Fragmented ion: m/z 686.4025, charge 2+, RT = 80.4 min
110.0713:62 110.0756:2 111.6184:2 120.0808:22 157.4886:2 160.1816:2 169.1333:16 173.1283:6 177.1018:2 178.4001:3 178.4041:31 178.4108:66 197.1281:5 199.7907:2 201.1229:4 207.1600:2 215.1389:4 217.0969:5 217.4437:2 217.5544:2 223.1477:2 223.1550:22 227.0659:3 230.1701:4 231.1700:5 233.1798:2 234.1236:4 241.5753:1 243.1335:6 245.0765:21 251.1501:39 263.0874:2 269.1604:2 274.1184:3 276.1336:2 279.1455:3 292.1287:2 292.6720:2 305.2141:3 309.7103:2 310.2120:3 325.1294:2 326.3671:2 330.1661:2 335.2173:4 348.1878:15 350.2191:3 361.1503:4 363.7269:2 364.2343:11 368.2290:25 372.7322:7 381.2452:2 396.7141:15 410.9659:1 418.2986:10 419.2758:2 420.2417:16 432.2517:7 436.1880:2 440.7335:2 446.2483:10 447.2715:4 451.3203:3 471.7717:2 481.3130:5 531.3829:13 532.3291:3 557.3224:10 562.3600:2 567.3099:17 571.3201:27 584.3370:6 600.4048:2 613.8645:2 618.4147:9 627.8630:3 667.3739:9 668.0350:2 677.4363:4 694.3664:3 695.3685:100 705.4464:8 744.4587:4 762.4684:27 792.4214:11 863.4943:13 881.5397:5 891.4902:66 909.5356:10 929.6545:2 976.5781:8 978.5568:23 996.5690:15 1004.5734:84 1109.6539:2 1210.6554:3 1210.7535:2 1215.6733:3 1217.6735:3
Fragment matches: 231.1700 is y2 +LV, 368.2290 is y3 +H, 481.3130 is y4 +L, 677.4363 is y6 +PV, 420.2417 is b1 +(+304.21)-D, 567.3099 is b2 +F, 695.3685 is b3 +Q, 792.4214 is b4 +P, 891.4902 is b5 +V, 1004.5734 is b6 +L, 571.3201 is b7²⁺ +H, 627.8630 is b8²⁺ +L, 350.2191 is y3-H2O, 667.3739 is a3, 863.4943 is a5, 976.5781 is a6, 169.1333 is internal PV-CO, 197.1281 is internal PV, 223.1550 is internal LH-CO, 251.1501 is internal LH, 276.1336 is internal FQ, 310.2120 is internal PVL, 364.2343 is internal LHL, 447.2715 is internal PVLH, 110.0713 is imm(H), 120.0808 is imm(F), 305.2141 is cleaved tag
ID: (+304.21)-DFQPVLHLV, 99%
Formula: C59[13C]7H103N13[15N]2O16
Calculated monoisotopic mass: 1370.7883 Da
Precursor mass error: +1.6 ppm
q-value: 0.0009
Source protein: Collagen alpha-1(XVIII) chain (COL18A1, P39060)
Organism: Homo sapiens
Precursor neutral mass: 1370.790 Da
Order not shown by the fragments: none

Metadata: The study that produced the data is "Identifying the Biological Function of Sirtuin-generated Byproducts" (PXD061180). Sample organism: Homo sapiens. The proteins were cleaved with trypsin. Which instrument and fragmentation? Orbitrap Fusion Lumos and HCD.